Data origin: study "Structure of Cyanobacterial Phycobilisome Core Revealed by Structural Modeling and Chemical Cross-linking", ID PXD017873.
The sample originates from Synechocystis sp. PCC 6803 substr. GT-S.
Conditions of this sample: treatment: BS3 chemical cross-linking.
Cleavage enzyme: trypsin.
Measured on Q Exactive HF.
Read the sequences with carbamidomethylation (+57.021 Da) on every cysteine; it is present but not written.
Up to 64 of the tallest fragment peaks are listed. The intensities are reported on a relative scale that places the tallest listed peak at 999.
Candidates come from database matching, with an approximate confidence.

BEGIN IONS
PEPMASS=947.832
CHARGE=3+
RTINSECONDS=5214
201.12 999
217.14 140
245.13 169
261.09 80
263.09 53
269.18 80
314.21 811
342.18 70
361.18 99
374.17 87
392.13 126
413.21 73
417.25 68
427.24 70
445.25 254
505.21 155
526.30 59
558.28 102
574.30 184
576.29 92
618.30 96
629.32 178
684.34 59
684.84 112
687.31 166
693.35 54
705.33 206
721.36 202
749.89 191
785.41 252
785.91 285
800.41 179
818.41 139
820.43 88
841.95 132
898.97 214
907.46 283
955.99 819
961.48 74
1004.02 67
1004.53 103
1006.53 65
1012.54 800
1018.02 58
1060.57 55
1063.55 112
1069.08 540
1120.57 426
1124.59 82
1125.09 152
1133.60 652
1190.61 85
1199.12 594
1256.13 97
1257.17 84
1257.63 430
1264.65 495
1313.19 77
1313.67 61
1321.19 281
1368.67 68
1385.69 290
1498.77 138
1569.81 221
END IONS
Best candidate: TVIMMELINNIAIQHGGVSVFGGVGER
Certainty: 99%
Close rivals: none
Modified residues: none; Elemental formula: C124H205N35O37S2; Share of listed intensity explained: 96%; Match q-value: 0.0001; Protein: ATP synthase subunit beta (atpD, P26527); Protein positions: 169-195; Organism: Synechocystis sp.; Measured neutral mass: 2840.474 Da
Fragment annotation: 201.12 [b2]; 217.14 [int(IM-CO)]; 245.13 [int(IM)]; 261.09 [int(ME)]; 263.09 [int(MM)]; 314.21 [b3]; 342.18 [int(INN)]; 361.18 [y3]; 374.17 [int(MEL)]; 392.13 [int(MME)]; 413.21 [int(NNIA)]; 417.25 [a4]; 427.24 [b4-H2O]; 445.25 [b4]; 505.21 [int(IMME)]; 558.28 [b5-H2O]; 574.30 [y6]; 576.29 [b5]; 629.32 [y13++]; 684.34 [y14-H2O++]; 684.84 [y14-NH3++]; 687.31 [b6-H2O]; 693.35 [y14++]; 705.33 [b6]; 721.36 [y7]; 749.89 [y15++]; 785.41 [y16++]; 785.91 [y16++ 13C]; 800.41 [b7-H2O]; 818.41 [b7]; 820.43 [y8]; 841.95 [y17++]; 898.97 [y18++]; 907.46 [y9]; 955.99 [y19++]; 1004.02 [y20-NH3++]; 1004.53 [y20-NH3++ 13C]; 1006.53 [y10]; 1012.54 [y20++]; 1060.57 [y21-NH3++]; 1063.55 [y11]; 1069.08 [y21++]; 1120.57 [y12]; 1124.59 [y22-H2O++]; 1125.09 [y22-NH3++]; 1133.60 [y22++]; 1190.61 [y23-NH3++]; 1199.12 [y23++]; 1256.13 [y24-NH3++]; 1257.63 [y13]; 1264.65 [y24++]; 1321.19 [y25++]; 1368.67 [y14-NH3]; 1385.69 [y14]; 1498.77 [y15]; 1569.81 [y16]